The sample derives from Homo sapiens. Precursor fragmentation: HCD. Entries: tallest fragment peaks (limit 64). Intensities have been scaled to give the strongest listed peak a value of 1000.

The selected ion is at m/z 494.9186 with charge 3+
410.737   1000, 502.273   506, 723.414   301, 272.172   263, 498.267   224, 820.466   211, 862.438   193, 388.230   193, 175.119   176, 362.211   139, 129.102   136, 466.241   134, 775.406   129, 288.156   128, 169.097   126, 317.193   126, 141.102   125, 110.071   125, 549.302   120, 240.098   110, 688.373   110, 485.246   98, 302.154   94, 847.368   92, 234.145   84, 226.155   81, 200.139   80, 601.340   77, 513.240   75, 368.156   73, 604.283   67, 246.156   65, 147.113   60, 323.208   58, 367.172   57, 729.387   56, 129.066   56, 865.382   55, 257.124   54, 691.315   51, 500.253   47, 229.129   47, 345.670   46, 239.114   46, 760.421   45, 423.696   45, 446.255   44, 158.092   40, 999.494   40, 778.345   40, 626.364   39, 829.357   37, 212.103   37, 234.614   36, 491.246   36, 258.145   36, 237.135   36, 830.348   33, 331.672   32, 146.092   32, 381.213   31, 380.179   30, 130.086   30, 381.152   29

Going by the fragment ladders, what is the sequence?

Precursor at m/z 494.9186 and 3+, hence neutral mass 1481.734 Da.

Here is the y series, read from the C-terminus and starting from water plus a proton (19.018):
y1 175.119: +156.101 = R
y2 246.156: +71.037 = A
y3 317.193: +71.037 = A
y4 388.230: +71.037 = A
y5 502.273: +114.043 = N
y6 601.340: +99.067 = V
y7 688.373: +87.033 = S
y8 775.406: +87.033 = S
y9 862.438: +87.032 = S
y10 999.494: +137.056 = H
Taking the last y ion from MH+ leaves 483.25 = a gap of unknown composition

What the steps support is [gap 483.25]HSSSVNAAAR; they leave the rest open.

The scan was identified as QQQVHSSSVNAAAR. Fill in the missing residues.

QQQV weighs 483.244, for the gap of 483.25.
The whole peptide comes to 1481.734 Da, against 1481.734 measured.

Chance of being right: 0.99
Fragment annotation: y1 +R = 175.119, y2 +A = 246.156, y3 +A = 317.193, y4 +A = 388.230, y5 +N = 502.273, y6 +V = 601.340, y7 +S = 688.373, y8 +S = 775.406, y9 +S = 862.438, y10 +H = 999.494, y10++ = 500.253, b2 +QQ = 257.124, y1-NH3 = 158.092, y5-NH3 = 485.246, b2-H2O = 239.114, b2-NH3 = 240.098, b3-H2O = 367.172, b3-NH3 = 368.156, b4-H2O = 466.241, b5-NH3 = 604.283, b5-H2O++ = 302.154, b6-NH3 = 691.315, b6-H2O++ = 345.670, b7-NH3 = 778.345, b8-NH3 = 865.382, a2 = 229.129, int VH = 237.135, H immonium = 110.071